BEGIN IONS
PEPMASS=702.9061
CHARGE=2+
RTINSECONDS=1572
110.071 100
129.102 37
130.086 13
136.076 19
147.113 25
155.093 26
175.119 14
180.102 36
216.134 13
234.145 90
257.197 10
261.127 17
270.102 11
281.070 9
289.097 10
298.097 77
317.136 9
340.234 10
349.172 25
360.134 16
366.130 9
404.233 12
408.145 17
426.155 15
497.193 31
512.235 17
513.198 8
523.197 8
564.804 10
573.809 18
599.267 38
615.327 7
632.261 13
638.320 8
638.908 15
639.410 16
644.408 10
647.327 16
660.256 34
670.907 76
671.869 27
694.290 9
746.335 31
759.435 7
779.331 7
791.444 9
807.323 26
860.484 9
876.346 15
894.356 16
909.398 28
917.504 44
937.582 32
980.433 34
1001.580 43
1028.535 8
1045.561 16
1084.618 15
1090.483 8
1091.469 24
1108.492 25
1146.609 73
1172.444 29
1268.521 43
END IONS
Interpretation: KKM[+15.9949]PIGVM[+15.9949]VTLR (prob. 0.90)
Modifications: oxidation on M3 and oxidation on M8 | Monoisotopic mass: 1403.7993 Da | Precursor mass error: -1.1 ppm | Bond coverage: 4 of 11 | Taxon: Prevotella intermedia | Neutral mass: 1403.798 Da | Order taken from the database: P4-I5, G6-L11
Assignments: [(175.119, "y1"), (257.197, "b2"), (340.234, "b3-CH4SO"), (404.233, "b3"), (670.907, "precursor-CH4SO^2"), (791.444, "y7"), (937.582, "y9-CH4SO"), (1001.580, "y9"), (1084.618, "y10-CH4SO")]
Looks chimeric with: HC[+57.0215]QAYFSYDSK [z=2] - y1 147.113, y2 234.145, b2 298.097, y3 349.172, b3 426.155, b4 497.193, y4 512.235, y5 599.267, b5 660.256, y6 746.335, b6 807.323, b7 894.356, y7 909.398, y8 980.433, y9 1108.492, b9 1172.444, y10 1268.521

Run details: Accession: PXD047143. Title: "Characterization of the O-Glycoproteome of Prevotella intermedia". The sample under study is from Prevotella intermedia ATCC 25611 = DSM 20706. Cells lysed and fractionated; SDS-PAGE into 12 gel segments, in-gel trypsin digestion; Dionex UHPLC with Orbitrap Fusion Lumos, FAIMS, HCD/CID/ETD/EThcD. Experimental condition: strain: ATCC 25611. The proteins underwent trypsin digestion. Measured on Orbitrap Fusion Lumos.